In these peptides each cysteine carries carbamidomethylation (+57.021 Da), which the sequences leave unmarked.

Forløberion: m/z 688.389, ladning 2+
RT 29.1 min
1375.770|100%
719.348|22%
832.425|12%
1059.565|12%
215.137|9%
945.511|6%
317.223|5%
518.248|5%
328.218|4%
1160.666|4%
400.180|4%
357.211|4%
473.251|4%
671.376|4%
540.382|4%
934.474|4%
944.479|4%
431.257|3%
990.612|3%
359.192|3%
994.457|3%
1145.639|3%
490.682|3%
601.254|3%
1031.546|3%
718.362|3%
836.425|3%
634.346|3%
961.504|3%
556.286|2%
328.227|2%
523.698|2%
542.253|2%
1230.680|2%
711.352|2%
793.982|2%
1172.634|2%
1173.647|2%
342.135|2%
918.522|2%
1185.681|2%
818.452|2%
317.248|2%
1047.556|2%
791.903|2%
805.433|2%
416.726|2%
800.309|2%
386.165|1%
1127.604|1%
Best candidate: RNDGIYIINLGK (confidence 99%)
Mods: none
Calculated monoisotopic mass: 1374.7619 Da
Share of listed intensity explained: 61%
Cleavages seen: 7 of 11
Neutral mass: 1374.763 Da
Order not fixed by the main ion series: R1-D3, G4-I5, G11-K12
Matched peaks:
317.223 → y(3)
416.726 → b(7)++
431.257 → y(4)
556.286 → b(5)
719.348 → b(6)
832.425 → b(7)
945.511 → b(8)
990.612 → y(9)
1059.565 → b(9)
1172.634 → b(10)
1173.647 → b(10) 13C
1375.770 → precursor

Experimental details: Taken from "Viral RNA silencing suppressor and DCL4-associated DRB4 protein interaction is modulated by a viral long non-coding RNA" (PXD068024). The sample originates from Nicotiana benthamiana. Sample details: material: leaf; treatment: TurboID-EYFP-p14 (bait); extract: streptavidin enrichment of biotinylated proteins; dose: 200 µM biotin; time: 40 h post-infiltration plus 6 h biotin; method: timsTOF Pro 2, DDA. Peptides were generated by digestion with trypsin.